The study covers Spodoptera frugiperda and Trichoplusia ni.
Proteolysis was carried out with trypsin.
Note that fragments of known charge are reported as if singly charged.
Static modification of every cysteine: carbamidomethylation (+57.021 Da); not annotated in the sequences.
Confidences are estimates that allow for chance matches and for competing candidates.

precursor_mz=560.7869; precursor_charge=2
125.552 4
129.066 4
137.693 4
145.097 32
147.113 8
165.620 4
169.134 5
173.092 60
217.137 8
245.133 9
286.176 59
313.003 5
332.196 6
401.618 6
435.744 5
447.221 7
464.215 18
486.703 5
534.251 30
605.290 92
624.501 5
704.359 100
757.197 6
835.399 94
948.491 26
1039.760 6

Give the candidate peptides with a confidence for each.
1. TALMVASDNAK	0.99

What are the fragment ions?
ion	m/z
a2	145.097
y1	147.113
b2	173.092
LM-CO internal	217.137
LM internal	245.133
b3	286.176
y3	332.196
y4	447.221
y5	534.251
y6	605.290
y7	704.359
y8	835.399
y9	948.491

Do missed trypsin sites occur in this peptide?
None present.

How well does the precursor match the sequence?
That is an error of -0.1 ppm, since the calculated m/z is 560.7870.

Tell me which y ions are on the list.
y1, y3, y4, y5, y6, y7, y8 and y9.